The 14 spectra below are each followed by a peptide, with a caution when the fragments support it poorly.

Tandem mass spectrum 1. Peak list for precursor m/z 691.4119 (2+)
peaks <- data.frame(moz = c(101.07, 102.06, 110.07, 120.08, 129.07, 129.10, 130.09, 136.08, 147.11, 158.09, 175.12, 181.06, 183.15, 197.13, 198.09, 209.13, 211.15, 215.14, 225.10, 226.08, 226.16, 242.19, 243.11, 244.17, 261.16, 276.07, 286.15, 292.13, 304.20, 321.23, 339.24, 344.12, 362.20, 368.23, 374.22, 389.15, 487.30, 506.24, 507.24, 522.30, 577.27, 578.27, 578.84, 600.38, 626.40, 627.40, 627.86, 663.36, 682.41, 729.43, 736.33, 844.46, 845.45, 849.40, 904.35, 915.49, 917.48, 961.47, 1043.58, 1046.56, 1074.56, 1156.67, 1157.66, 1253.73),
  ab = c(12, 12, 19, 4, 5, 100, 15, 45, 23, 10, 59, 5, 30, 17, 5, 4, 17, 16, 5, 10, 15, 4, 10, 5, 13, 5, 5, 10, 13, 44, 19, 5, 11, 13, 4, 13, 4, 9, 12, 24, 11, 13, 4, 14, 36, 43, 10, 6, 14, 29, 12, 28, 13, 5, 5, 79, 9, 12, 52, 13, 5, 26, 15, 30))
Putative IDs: {"KPLKADEILAQR": 0.99}
Mods: none
Calculated monoisotopic mass: 1380.8089 Da
Protein match: Ribosome biogenesis protein NOP53 (NCU05233, Q7S8H5)
Residues the ladder does not order: A10-Q11
Peak labels:
m/z 175.12: y1
m/z 374.22: y3
m/z 487.30: y4
m/z 600.38: y5
m/z 729.43: y6
m/z 844.46: y7
m/z 915.49: y8
m/z 1043.58: y9
m/z 522.30: y9++
m/z 1156.67: y10
m/z 578.84: y10++
m/z 1253.73: y11
m/z 226.16: b2
m/z 339.24: b3
m/z 158.09: y1-NH3
m/z 286.15: y2-NH3
m/z 209.13: b2-NH3
m/z 321.23: b3-H2O
m/z 682.41: precursor-H2O++
m/z 183.15: internal PL-CO
m/z 211.15: internal PL
m/z 242.19: internal LK
m/z 101.07: Imm-Q
m/z 102.06: Imm-E

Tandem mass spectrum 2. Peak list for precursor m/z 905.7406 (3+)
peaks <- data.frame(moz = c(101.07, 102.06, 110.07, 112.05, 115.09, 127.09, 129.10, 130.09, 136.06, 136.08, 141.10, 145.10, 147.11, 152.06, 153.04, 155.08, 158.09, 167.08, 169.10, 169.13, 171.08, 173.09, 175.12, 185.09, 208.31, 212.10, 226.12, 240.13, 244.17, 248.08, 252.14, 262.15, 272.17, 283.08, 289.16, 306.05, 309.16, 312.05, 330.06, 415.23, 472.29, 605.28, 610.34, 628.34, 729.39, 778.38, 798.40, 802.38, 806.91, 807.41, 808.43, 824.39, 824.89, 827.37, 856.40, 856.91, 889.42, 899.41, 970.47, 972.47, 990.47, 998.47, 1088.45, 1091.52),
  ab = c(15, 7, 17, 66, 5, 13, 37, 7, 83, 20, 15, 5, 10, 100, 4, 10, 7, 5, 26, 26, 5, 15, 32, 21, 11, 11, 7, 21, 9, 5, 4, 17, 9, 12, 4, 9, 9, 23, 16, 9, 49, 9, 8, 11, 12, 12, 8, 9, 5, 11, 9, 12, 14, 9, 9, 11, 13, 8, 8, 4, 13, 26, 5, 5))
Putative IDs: {"YGPGTTAHNVPAASTTTTC(+57.02)TSS(+79.97)PISR": 0.70, "YGPGTTAHNVPAASTTTTC(+57.02)TS(+79.97)SPISR": 0.15}
The fragments leave the site open.
Protein match: Uncharacterized protein (NCU04862, Q7S383)
Peak labels for the leading candidate:
m/z 175.12: y1
m/z 262.15: y2
m/z 472.29: y4
m/z 827.37: y7
m/z 1088.45: y9
m/z 899.41: b9
m/z 998.47: b10
m/z 158.09: y1-NH3
m/z 628.34: y6-H3PO4
m/z 729.39: y7-H3PO4
m/z 889.42: y8-H3PO4
m/z 990.47: y9-H3PO4
m/z 1091.52: y10-H3PO4
m/z 856.40: b18-NH3++
m/z 970.47: a10
m/z 212.10: internal GPG
m/z 240.13: internal PAA
m/z 110.07: Imm-H
m/z 136.08: Imm-Y
m/z 856.91: b18-NH3++ isotope

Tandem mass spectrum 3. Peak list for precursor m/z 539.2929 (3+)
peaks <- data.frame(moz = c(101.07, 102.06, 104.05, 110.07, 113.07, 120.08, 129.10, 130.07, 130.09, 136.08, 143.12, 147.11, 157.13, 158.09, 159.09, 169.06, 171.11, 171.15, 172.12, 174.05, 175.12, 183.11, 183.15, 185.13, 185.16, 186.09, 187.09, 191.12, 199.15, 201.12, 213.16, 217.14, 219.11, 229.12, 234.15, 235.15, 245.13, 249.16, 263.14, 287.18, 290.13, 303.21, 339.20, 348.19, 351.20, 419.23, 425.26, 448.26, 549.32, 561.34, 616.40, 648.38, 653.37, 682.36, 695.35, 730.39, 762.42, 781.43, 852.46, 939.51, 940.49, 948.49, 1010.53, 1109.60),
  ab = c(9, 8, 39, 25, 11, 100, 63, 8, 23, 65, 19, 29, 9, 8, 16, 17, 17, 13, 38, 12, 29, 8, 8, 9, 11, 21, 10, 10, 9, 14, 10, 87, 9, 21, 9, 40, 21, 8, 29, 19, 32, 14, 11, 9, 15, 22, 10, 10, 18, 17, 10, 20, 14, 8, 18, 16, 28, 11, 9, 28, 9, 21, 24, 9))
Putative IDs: {"MIYVVASAQDLHLR": 0.99}
Mods: none
Calculated monoisotopic mass: 1614.8552 Da
Protein match: arginine--tRNA ligase (NCU08195, Q7S3P2)
Residues the ladder does not order: M1-I2, Y3-V4, D10-L11, H12-L13
Peak labels:
m/z 175.12: y1
m/z 425.26: y3
m/z 653.37: y5
m/z 781.43: y6
m/z 852.46: y7
m/z 939.51: y8
m/z 1010.53: y9
m/z 1109.60: y10
m/z 245.13: b2
m/z 158.09: y1-NH3
m/z 217.14: a2
m/z 101.07: Imm-Q
m/z 104.05: Imm-M
m/z 110.07: Imm-H
m/z 136.08: Imm-Y

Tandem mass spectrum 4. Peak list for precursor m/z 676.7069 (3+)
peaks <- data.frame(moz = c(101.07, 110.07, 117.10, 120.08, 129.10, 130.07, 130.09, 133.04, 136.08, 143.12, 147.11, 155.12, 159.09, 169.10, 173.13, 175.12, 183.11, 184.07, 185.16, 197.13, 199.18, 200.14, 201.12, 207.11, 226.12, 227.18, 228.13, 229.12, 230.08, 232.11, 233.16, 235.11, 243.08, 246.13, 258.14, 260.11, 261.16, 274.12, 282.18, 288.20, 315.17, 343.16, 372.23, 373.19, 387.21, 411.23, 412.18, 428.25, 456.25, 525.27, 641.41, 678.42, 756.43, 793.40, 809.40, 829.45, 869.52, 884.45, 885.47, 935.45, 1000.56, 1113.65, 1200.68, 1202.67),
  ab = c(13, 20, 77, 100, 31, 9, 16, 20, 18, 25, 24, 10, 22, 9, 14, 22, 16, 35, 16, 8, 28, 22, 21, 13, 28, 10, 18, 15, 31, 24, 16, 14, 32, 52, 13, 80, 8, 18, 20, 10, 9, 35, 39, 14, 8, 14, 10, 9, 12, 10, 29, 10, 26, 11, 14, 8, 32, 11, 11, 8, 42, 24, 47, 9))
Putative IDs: {"VC(+57.02)LLDNLSLMIDRLPQK": 0.99}
Mods: carbamidomethylation on C2
Calculated monoisotopic mass: 2027.0908 Da
Protein match: Protein kinase domain-containing protein (stk-28, Q7RVT8)
Residues the ladder does not order: V1-C2, L4-L7, R13-L14, P15-Q16
Peak labels:
m/z 147.11: y1
m/z 372.23: y3
m/z 641.41: y5
m/z 756.43: y6
m/z 869.52: y7
m/z 1000.56: y8
m/z 1113.65: y9
m/z 1200.68: y10
m/z 260.11: b2
m/z 373.19: b3
m/z 129.10: y1-H2O
m/z 130.09: y1-NH3
m/z 258.14: y2-NH3
m/z 232.11: a2
m/z 315.17: internal NLS
m/z 343.16: internal LDN
m/z 387.21: internal C(+57.02)LL
m/z 428.25: internal NLSL
m/z 456.25: internal LLDN
m/z 101.07: Imm-Q
m/z 133.04: Imm-C(cam)

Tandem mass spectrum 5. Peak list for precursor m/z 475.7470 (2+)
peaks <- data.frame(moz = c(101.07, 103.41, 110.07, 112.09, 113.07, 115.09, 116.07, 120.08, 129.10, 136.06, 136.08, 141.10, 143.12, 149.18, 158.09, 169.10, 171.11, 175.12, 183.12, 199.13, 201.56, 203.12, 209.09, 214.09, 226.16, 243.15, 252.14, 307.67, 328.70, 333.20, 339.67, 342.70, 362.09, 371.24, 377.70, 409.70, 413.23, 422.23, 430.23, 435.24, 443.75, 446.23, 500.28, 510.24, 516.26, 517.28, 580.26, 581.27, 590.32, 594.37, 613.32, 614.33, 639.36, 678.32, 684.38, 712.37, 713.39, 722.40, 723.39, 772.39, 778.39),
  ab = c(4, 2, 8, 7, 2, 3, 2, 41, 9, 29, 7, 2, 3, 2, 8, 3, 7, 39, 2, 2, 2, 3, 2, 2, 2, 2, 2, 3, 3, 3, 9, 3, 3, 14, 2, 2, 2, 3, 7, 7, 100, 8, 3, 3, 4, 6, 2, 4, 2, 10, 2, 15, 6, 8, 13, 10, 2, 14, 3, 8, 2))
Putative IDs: {"FM(+15.99)REPVR": 0.95}
Mods: oxidation on M2
Calculated monoisotopic mass: 949.4804 Da
Protein match: ATP-dependent RNA helicase eIF4A (tif-1, Q7RV88)
Residues the ladder does not order: F1-M2, P5-V6
Peak labels:
m/z 175.12: y1
m/z 371.24: y3
m/z 500.28: y4
m/z 328.70: y5++
m/z 580.26: b4
m/z 158.09: y1-NH3
m/z 639.36: y5-NH3
m/z 516.26: b4-CH4SO
m/z 712.37: b6-CH4SO
m/z 443.75: precursor-CH4SO++
m/z 112.09: Imm-R-NH3
m/z 120.08: Imm-F

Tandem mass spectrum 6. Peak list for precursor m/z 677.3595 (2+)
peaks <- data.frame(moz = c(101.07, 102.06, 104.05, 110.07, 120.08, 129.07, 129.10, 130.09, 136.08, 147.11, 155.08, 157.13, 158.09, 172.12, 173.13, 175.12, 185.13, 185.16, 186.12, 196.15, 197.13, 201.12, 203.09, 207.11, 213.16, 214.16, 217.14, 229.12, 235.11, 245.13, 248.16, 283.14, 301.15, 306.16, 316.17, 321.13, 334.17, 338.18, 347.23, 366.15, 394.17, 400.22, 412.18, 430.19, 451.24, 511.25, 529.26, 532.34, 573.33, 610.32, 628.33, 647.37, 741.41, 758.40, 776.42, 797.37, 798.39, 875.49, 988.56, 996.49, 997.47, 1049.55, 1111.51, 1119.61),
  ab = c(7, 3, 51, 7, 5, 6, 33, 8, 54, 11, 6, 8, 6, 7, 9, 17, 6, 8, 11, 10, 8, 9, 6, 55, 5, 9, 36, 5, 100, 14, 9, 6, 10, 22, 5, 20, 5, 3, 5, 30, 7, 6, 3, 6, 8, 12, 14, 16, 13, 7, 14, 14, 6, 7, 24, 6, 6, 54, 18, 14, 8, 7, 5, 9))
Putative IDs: {"YAMIVEDGKVTK": 0.99}
Mods: none
Calculated monoisotopic mass: 1352.7010 Da
Protein match: AhpC/TSA family protein (NCU06880, Q7S3H3)
Residues the ladder does not order: Y1-A2, G8-K9
Peak labels:
m/z 147.11: y1
m/z 248.16: y2
m/z 347.23: y3
m/z 532.34: y5
m/z 647.37: y6
m/z 776.42: y7
m/z 875.49: y8
m/z 988.56: y9
m/z 1119.61: y10
m/z 235.11: b2
m/z 366.15: b3
m/z 129.10: y1-H2O
m/z 130.09: y1-NH3
m/z 758.40: y7-H2O
m/z 207.11: a2
m/z 173.13: internal VT-CO
m/z 185.16: internal IV-CO
m/z 186.12: internal GK
m/z 201.12: internal VT
m/z 203.09: internal AM
m/z 213.16: internal IV
m/z 217.14: internal MI-CO
m/z 229.12: internal VE
m/z 245.13: internal MI
m/z 301.15: internal DGK
m/z 316.17: internal AMI
m/z 400.22: internal DGKV
m/z 430.19: internal EDGK
m/z 102.06: Imm-E
m/z 104.05: Imm-M
m/z 136.08: Imm-Y

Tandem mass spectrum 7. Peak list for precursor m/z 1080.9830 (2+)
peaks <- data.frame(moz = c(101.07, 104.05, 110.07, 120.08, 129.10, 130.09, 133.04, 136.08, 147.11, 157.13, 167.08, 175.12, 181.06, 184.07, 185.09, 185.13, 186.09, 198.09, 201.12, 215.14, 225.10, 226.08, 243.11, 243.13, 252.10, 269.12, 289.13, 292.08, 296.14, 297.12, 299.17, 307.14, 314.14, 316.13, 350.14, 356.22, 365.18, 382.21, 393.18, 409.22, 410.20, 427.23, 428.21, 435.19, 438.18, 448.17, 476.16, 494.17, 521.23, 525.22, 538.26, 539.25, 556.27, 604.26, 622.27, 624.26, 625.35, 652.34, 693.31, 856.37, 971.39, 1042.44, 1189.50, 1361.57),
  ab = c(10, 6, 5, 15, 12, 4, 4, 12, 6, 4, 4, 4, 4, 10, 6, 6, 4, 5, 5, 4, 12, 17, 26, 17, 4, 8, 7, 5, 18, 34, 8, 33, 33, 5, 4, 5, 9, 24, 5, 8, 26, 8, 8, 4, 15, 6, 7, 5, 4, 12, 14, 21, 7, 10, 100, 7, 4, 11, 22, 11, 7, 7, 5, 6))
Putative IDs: {"QNALELMATFADYAPSMC(+57.02)K": 0.90}
Mods: carbamidomethylation on C18
Calculated monoisotopic mass: 2159.9690 Da
Protein match: Importin subunit beta-3 (NCU02357, Q7S4W9)
Residues the ladder does not order: Q1-N2, L6-M7, A8-T9
Peak labels:
m/z 147.11: y1
m/z 307.14: y2
m/z 438.18: y3
m/z 525.22: y4
m/z 622.27: y5
m/z 693.31: y6
m/z 856.37: y7
m/z 971.39: y8
m/z 1042.44: y9
m/z 1189.50: y10
m/z 1361.57: y12
m/z 243.11: b2
m/z 314.14: b3
m/z 427.23: b4
m/z 556.27: b5
m/z 129.10: y1-H2O
m/z 130.09: y1-NH3
m/z 289.13: y2-H2O
m/z 604.26: y5-H2O
m/z 225.10: b2-H2O
m/z 226.08: b2-NH3
m/z 296.14: b3-H2O
m/z 297.12: b3-NH3
m/z 409.22: b4-H2O
m/z 410.20: b4-NH3
m/z 538.26: b5-H2O
m/z 539.25: b5-NH3
m/z 652.34: b6-NH3
m/z 101.07: a1
m/z 157.13: internal AL-CO
m/z 167.08: internal PS-H2O
m/z 185.09: internal PS
m/z 185.13: internal AL
m/z 186.09: internal NA
m/z 215.14: internal LE-CO
m/z 243.13: internal LE
m/z 292.08: internal MC(+57.02)
m/z 299.17: internal NAL
m/z 316.13: internal PSM
m/z 350.14: internal ADY
m/z 428.21: internal NALE
m/z 435.19: internal TFAD
m/z 476.16: internal PSMC(+57.02)
m/z 104.05: Imm-M
m/z 120.08: Imm-F
m/z 133.04: Imm-C(cam)
m/z 136.08: Imm-Y

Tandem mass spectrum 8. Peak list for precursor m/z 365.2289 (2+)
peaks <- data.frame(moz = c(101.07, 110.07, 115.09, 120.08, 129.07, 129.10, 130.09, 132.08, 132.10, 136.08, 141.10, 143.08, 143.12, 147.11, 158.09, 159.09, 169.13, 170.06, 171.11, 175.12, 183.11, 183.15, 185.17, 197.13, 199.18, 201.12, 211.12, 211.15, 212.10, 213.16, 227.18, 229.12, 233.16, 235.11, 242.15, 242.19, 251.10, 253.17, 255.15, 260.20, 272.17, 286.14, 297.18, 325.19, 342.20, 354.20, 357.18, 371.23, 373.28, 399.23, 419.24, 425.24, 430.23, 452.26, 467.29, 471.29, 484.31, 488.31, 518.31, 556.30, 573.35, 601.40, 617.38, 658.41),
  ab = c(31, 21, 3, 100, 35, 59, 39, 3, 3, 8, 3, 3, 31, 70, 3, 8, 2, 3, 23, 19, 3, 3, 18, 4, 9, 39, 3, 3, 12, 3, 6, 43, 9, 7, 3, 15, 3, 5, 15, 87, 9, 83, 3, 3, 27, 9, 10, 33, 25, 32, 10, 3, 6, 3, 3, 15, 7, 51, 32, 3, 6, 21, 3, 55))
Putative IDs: {"AGLDILK": 0.80, "AGIDLIK": 0.20}
The sequence fits with Ile and with Leu.
Peak labels for the leading candidate:
m/z 147.11: y1
m/z 260.20: y2
m/z 373.28: y3
m/z 488.31: y4
m/z 601.40: y5
m/z 658.41: y6
m/z 129.07: b2
m/z 242.15: b3
m/z 357.18: b4
m/z 129.10: y1-H2O
m/z 130.09: y1-NH3
m/z 242.19: y2-H2O
m/z 101.07: a2
m/z 286.14: internal GLD
m/z 342.20: internal LDI
m/z 399.23: internal GLDI

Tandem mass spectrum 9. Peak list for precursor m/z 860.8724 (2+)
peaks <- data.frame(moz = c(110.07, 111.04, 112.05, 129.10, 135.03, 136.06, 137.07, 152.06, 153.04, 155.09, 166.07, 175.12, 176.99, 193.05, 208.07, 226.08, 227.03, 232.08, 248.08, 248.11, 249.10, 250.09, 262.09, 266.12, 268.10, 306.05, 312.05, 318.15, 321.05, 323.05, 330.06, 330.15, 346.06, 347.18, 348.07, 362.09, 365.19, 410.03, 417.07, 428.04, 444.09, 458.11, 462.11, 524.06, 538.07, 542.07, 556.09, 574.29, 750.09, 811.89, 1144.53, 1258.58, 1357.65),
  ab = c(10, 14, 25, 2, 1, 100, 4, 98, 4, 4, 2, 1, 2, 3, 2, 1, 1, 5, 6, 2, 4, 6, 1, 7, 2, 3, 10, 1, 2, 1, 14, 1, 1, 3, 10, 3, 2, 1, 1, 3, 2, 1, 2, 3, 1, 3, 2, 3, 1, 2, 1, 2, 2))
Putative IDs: {"HQVNGSASAGAS(+79.97)PSGTGR": 0.50, "HQVNGSAS(+79.97)AGASPSGTGR": 0.20, "HQVNGS(+79.97)ASAGASPSGTGR": 0.15}
The fragments leave the site open.
Protein match: Zinc finger PHD-type domain-containing protein (NCU09388, Q7SCV6)
Peak labels for the leading candidate:
m/z 175.12: y1
m/z 574.29: y6
m/z 266.12: b2
m/z 365.19: b3
m/z 1144.53: y14-H3PO4
m/z 1258.58: y15-H3PO4
m/z 1357.65: y16-H3PO4
m/z 248.11: b2-H2O
m/z 249.10: b2-NH3
m/z 347.18: b3-H2O
m/z 811.89: precursor-H3PO4++
m/z 110.07: Imm-H

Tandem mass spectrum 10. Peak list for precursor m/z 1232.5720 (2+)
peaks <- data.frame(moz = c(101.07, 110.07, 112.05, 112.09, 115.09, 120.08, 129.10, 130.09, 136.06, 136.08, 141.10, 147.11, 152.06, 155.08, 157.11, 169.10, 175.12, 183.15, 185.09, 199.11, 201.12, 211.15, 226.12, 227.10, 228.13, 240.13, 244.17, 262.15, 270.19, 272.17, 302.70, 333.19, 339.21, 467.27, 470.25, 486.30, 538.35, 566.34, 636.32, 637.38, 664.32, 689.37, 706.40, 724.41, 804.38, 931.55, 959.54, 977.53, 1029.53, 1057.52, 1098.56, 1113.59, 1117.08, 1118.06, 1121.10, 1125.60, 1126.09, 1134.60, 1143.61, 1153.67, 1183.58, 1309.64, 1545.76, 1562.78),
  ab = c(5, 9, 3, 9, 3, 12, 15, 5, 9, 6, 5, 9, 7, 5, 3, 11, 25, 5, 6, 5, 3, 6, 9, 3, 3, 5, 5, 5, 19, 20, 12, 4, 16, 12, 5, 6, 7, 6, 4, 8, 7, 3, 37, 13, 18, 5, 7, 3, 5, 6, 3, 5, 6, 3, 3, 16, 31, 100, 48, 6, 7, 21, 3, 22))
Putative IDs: {"RLS(+79.97)QVAS(+79.97)PGVPNAQAMLNHASR": 0.99}
Mods: phosphorylation on S3 and phosphorylation on S7
Calculated monoisotopic mass: 2463.1243 Da
Protein match: Transcriptional activator HAP2 (NCU03033, Q7SGY4)
Residues the ladder does not order: R1-L2, S3-V5, A6-S7, P8-V10, P11-N12, A13-N18
Peak labels:
m/z 175.12: y1
m/z 262.15: y2
m/z 333.19: y3
m/z 470.25: y4
m/z 1098.56: y10
m/z 1309.64: y12
m/z 1562.78: y15
m/z 270.19: b2
m/z 664.32: b5
m/z 157.11: y1-H2O
m/z 1545.76: y15-NH3
m/z 339.21: b3-H3PO4
m/z 467.27: b4-H3PO4
m/z 566.34: b5-H3PO4
m/z 637.38: b6-H3PO4
m/z 804.38: b7-H3PO4
m/z 1057.52: b10-H3PO4
m/z 1183.58: precursor-H3PO4++
m/z 101.07: Imm-Q
m/z 110.07: Imm-H
m/z 112.09: Imm-R-NH3

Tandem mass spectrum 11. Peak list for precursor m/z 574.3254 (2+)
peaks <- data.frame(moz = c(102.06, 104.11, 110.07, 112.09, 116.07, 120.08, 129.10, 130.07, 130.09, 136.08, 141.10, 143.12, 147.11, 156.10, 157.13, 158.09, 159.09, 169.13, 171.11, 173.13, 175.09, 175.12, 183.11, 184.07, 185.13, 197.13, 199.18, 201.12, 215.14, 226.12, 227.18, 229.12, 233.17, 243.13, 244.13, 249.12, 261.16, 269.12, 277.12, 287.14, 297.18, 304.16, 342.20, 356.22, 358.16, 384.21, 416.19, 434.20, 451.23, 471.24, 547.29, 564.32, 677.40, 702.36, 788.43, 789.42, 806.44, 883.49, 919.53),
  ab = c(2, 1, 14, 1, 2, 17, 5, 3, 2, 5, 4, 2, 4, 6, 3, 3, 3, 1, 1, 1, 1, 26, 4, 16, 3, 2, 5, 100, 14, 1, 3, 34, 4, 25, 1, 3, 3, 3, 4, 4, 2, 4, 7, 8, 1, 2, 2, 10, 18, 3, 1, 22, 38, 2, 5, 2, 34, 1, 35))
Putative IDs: {"DILELIFER": 0.90}
Mods: none
Calculated monoisotopic mass: 1146.6285 Da
Protein match: Formin binding protein (NCU03062, Q7SD01)
Residues the ladder does not order: D1-I2
Peak labels:
m/z 175.12: y1
m/z 304.16: y2
m/z 451.23: y3
m/z 564.32: y4
m/z 677.40: y5
m/z 806.44: y6
m/z 919.53: y7
m/z 229.12: b2
m/z 342.20: b3
m/z 471.24: b4
m/z 158.09: y1-NH3
m/z 287.14: y2-NH3
m/z 434.20: y3-NH3
m/z 547.29: y4-NH3
m/z 788.43: y6-H2O
m/z 789.42: y6-NH3
m/z 201.12: a2
m/z 199.18: internal IL-CO
m/z 215.14: internal LE-CO
m/z 227.18: internal IL
m/z 233.17: internal IF-CO
m/z 243.13: internal LE
m/z 249.12: internal FE-CO
m/z 261.16: internal IF
m/z 277.12: internal FE
m/z 356.22: internal ILE
m/z 102.06: Imm-E
m/z 112.09: Imm-R-NH3
m/z 120.08: Imm-F

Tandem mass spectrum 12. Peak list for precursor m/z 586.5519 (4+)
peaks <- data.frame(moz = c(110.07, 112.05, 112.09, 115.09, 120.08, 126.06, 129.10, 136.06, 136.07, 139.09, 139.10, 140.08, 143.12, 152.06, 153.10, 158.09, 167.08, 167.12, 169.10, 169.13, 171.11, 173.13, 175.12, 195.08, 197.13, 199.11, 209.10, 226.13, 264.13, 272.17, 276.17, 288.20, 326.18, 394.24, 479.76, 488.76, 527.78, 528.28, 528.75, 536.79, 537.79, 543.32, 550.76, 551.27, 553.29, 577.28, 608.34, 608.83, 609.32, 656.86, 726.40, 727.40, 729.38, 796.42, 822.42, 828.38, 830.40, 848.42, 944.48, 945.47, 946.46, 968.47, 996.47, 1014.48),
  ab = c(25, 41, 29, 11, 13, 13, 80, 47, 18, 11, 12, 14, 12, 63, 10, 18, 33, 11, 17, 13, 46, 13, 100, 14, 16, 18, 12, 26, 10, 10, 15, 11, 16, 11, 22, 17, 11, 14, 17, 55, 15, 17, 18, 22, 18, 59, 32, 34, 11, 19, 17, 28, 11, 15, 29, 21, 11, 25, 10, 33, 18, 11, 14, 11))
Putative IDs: {"TPPVVAST(+79.97)PTPPPAKPTAPSHGR": 0.40, "TPPVVASTPT(+79.97)PPPAKPTAPSHGR": 0.20, "TPPVVAS(+79.97)TPTPPPAKPTAPSHGR": 0.20, "T(+79.97)PPVVASTPTPPPAKPTAPSHGR": 0.05}
The fragments leave the site open.
Protein match: MIF4G domain-containing protein (NCU07868, U9WGE0)
Peak labels for the leading candidate:
m/z 175.12: y1
m/z 553.29: y5
m/z 822.42: y8
m/z 608.34: y12++
m/z 656.86: y13++
m/z 199.11: b2
m/z 944.48: b19++
m/z 158.09: y1-NH3
m/z 171.11: a2
m/z 110.07: Imm-H
m/z 112.09: Imm-R-NH3

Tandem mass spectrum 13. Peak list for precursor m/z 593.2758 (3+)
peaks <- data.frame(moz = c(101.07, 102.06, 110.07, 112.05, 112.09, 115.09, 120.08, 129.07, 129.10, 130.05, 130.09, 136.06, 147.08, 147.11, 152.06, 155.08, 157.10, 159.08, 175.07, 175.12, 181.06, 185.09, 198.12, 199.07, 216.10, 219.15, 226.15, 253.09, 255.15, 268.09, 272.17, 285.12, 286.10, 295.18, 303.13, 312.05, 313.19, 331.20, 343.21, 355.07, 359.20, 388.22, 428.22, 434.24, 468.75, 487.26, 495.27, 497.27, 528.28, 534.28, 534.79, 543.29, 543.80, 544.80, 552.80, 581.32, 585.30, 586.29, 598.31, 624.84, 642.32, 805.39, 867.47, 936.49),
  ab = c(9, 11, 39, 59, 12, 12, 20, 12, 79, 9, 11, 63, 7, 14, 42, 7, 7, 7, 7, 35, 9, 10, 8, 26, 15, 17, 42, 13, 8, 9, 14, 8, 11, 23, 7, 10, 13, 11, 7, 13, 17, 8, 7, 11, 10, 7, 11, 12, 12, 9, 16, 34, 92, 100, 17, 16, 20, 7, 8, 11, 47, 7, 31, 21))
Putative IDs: {"(+42.01)-SSSQSPKS(+79.97)PKGPESPR": 0.99}
Mods: acetylation on the N-terminus and phosphorylation on S8
Calculated monoisotopic mass: 1776.8044 Da
Protein match: S-adenosyl-L-methionine-dependent methyltransferase (NCU04909, Q7S3V8)
Residues the ladder does not order: S2-S8, P9-K10, P12-E13
Peak labels:
m/z 175.12: y1
m/z 272.17: y2
m/z 359.20: y3
m/z 585.30: y5
m/z 642.32: y6
m/z 867.47: y8
m/z 434.24: y8++
m/z 130.05: b1
m/z 255.15: y2-NH3
m/z 936.49: y9-H3PO4
m/z 468.75: y9-H3PO4++
m/z 581.32: y11-H3PO4++
m/z 624.84: y12-H3PO4++
m/z 199.07: b2-H2O
m/z 286.10: b3-H2O
m/z 102.06: a1
m/z 285.12: internal SSQ-H2O
m/z 295.18: internal SPK-H2O
m/z 303.13: internal SSQ
m/z 313.19: internal SPK
m/z 101.07: Imm-Q
m/z 112.09: Imm-R-NH3

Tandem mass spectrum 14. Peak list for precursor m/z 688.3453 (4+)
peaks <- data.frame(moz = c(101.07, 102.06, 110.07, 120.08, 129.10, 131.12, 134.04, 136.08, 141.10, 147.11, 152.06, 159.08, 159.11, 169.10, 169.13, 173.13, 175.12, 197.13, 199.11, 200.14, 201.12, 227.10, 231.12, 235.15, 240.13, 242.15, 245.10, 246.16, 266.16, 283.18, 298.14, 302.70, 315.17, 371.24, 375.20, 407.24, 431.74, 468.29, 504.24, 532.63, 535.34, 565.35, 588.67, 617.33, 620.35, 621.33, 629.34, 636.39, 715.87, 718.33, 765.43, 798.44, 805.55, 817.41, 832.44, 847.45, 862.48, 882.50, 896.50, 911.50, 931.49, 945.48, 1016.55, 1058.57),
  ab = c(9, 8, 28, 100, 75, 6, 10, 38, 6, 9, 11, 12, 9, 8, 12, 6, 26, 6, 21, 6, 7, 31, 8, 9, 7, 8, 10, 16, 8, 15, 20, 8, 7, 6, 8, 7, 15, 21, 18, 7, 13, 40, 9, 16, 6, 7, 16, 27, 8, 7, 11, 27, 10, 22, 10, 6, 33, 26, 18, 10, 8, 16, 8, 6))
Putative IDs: {"KHGVIPEKPPS(+79.97)PTPM(+15.99)IQEAIEEAR": 0.55, "KHGVIPEKPPSPT(+79.97)PM(+15.99)IQEAIEEAR": 0.30}
The fragments leave the site open.
Protein match: Phosducin family protein (NCU00617, Q7SI34)
Peak labels for the leading candidate:
m/z 175.12: y1
m/z 246.16: y2
m/z 375.20: y3
m/z 504.24: y4
m/z 617.33: y5
m/z 817.41: y7
m/z 266.16: b2
m/z 535.34: b5
m/z 715.87: b13-H2O++
m/z 101.07: Imm-Q
m/z 102.06: Imm-E
m/z 110.07: Imm-H

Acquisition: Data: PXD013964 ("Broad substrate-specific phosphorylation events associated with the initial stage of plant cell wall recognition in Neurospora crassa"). The specimen is from Neurospora crassa. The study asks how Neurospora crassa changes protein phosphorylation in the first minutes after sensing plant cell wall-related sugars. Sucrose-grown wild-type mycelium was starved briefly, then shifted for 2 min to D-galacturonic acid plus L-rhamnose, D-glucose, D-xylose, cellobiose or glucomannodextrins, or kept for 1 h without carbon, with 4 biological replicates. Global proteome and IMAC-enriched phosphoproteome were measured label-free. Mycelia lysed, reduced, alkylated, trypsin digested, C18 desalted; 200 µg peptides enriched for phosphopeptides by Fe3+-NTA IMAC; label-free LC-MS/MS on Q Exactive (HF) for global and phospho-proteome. The proteins underwent trypsin digestion.